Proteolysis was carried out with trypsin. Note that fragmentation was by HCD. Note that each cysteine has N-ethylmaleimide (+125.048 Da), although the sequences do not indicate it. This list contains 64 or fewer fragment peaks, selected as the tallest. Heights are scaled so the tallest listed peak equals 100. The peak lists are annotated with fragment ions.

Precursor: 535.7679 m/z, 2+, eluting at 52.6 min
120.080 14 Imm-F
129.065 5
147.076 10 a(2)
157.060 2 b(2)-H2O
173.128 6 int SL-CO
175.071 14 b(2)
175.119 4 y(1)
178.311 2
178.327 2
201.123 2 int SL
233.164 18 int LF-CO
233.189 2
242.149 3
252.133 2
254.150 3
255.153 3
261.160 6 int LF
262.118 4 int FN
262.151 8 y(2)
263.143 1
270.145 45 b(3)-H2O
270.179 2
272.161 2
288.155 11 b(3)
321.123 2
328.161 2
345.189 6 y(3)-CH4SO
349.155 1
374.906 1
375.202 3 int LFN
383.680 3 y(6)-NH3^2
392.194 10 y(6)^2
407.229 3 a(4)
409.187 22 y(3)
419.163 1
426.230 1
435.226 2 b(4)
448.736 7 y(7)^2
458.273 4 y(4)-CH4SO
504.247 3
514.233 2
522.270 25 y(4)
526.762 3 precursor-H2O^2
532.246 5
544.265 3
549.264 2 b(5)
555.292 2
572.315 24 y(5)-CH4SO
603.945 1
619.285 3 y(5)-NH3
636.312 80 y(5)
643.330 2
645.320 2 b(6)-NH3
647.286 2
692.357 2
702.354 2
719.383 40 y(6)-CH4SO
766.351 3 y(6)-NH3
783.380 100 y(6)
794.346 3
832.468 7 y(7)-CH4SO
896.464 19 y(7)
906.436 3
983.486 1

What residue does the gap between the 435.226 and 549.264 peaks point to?
Gap 114.038: asparagine (N), residue mass 114.043.

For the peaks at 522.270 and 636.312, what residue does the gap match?
Delta = 114.042; match: asparagine (N) (residue mass 114.043).

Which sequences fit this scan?
SSLFNIM(+15.99)SR
Confidence: almost certain

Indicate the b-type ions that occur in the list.
b2, b3, b4 and b5.

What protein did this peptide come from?
Obg-like ATPase 1 (RHTO0S_03e03026g, A0A061ATN2, Rhodotorula toruloides), residues 129 to 137; the same sequence is also encoded elsewhere (other genes: 2).